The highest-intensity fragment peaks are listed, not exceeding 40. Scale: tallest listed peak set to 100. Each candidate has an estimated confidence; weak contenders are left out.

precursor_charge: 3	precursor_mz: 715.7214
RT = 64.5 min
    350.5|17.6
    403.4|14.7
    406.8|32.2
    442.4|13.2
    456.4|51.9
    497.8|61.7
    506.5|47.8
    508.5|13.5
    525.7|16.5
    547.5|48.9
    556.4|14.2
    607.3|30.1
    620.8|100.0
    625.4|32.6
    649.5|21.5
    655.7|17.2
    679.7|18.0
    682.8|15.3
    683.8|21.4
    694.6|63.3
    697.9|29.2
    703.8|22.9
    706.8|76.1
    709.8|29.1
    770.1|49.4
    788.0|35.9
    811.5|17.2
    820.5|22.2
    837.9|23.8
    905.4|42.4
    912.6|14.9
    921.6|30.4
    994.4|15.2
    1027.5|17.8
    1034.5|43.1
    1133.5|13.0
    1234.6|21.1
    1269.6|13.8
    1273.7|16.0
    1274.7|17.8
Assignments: y5 at 607.3 | y8 +GQL at 905.4 | y9 +E at 1034.5 | y10 +V at 1133.5 | y11 +T at 1234.6 | b4(2+) at 350.5 | b5(2+) +L at 406.8 | b6(2+) +V at 456.4 | b8(2+) +TV at 556.4 | b9(2+) +E at 620.8 | b10(2+) +G at 649.5 | b12(2+) +QL at 770.1 | b13(2+) +T at 820.5 | b15(2+) +SD at 921.6 | b13-18(2+) at 811.5 | b15-18(2+) at 912.6 | prec-18(3+) at 709.8
First choice: (tmtpro)-VTHGLVTVEGQLTSDER
How sure: 0.99
Competing matches: none
Molecular formula: C85[13C]7H154N24[15N]2O32
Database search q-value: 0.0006
Source protein: Centriolar coiled-coil protein of 110 kDa (CCP110, O43303)
Protein's organism: Homo sapiens
Residues whose order the peaks leave open: V1-G4, Q11-L12, S14-D15, E16-R17

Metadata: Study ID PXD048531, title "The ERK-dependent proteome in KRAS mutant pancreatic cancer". The biological material was derived from Homo sapiens. Conditions of this sample: material: cultured cells; health: pancreatic ductal adenocarcinoma (KRAS mutant); extract: total peptides (global proteome); multiplexed conditions: SCH772984 1 uM vs vehicle (DMSO), 1 h and 24 h; fraction: 15. Protease for the digest: trypsin. The spectra come from Orbitrap Fusion Lumos, and fragmentation was by CID. Fragment m/z values are accurate only to about 0.5.